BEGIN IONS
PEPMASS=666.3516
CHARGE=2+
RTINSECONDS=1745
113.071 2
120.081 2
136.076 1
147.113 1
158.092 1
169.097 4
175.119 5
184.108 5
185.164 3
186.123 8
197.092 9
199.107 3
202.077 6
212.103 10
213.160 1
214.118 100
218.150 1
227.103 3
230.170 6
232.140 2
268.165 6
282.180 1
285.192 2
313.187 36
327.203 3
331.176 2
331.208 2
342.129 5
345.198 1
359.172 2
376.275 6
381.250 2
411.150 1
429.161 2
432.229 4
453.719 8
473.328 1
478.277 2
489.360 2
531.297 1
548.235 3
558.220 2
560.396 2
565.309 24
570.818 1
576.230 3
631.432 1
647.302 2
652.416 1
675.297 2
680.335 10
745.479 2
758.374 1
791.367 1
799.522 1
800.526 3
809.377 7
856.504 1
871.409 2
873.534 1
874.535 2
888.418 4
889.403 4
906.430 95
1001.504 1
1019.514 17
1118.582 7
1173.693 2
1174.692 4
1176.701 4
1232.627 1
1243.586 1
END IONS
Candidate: VNVLPEDSFVGR
Conf.: secure, 99%
Modifications: none | Calculated monoisotopic mass: 1330.6881 Da | Precursor error: +0.4 ppm | Share of listed intensity explained: 78% | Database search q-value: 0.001 | Neutral mass: 1330.689 Da
Interpreted peaks:
175.119 → y1+
232.140 → y2+
331.208 → y3+
478.277 → y4+
565.309 → y5+
680.335 → y6+
809.377 → y7+
906.430 → y8+
453.719 → y8++
1019.514 → y9+
1118.582 → y10+
1232.627 → y11+
214.118 → b2+
313.187 → b3+
158.092 → y1-NH3+
791.367 → y7-H2O+
888.418 → y8-H2O+
889.403 → y8-NH3+
197.092 → b2-NH3+
186.123 → a2+
285.192 → a3+
185.164 → int. VL-CO
199.107 → int. PE-CO
213.160 → int. VL
227.103 → int. PE
327.203 → int. NVL
342.129 → int. PED
429.161 → int. PEDS
576.230 → int. PEDSF
675.297 → int. PEDSFV
120.081 → imm(F)

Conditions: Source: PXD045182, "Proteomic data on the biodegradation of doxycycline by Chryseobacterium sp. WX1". The sample material stems from Chryseobacterium sp. P567. Sample details: strain: WX1; material: cells; time: 24 h; medium: doxycycline degradation medium. Proteins were proteolysed with trypsin. Instrument: Orbitrap Exploris 480 (fragmentation by HCD).